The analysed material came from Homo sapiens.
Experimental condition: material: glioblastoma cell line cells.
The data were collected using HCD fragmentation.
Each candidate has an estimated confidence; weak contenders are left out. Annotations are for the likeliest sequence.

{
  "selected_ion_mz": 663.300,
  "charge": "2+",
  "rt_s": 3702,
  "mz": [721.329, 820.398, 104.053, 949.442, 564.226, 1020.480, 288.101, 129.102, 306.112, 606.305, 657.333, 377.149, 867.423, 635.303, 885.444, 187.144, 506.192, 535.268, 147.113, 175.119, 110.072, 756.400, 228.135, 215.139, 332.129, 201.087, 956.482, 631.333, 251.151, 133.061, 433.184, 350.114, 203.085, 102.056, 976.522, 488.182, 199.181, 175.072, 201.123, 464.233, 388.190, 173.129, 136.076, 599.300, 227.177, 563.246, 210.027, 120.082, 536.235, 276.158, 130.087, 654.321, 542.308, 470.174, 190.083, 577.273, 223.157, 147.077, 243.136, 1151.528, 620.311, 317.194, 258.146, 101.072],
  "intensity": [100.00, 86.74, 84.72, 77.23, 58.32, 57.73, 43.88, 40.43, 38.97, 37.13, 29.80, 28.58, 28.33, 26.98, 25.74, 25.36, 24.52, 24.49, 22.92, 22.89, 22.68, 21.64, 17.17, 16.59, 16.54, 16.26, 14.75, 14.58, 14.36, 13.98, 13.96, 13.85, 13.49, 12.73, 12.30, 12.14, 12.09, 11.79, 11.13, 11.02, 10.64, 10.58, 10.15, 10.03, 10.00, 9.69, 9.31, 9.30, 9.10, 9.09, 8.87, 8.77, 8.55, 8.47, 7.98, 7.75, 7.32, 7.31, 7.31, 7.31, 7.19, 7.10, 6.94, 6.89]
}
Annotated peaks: y1 175.119, y3 317.194, y4 464.233, y5 535.268, y6 606.305, y7 721.329, y8 820.398, y9 949.442, y10 1020.480, y11 1151.528, b2 175.072, b3 306.112, b4 377.149, b5 506.192, y6-CH4SO 542.308, y7-CH4SO 657.333, y8-CH4SO 756.400, y9-CH4SO 885.444, y10-CH4SO 956.482, b3-H2O 288.101, b5-H2O 488.182, a2 147.077, int AE 201.087, int MA 203.085, int MAE 332.129, imm. E 102.056, imm. M 104.053
Candidate: SSMAEVDAAM[Oxidation]AAR
Confidence in the match: almost certain
Theoretical neutral mass: 1324.5751 Da
Share of listed intensity explained: 61%
Cleavages seen: 10 of 12
Protein: Heterogeneous nuclear ribonucleoproteins A2/B1 (HNRNPA2B1, P22626)
Location: 70-82
Species: Homo sapiens
Stretches of unproven order: none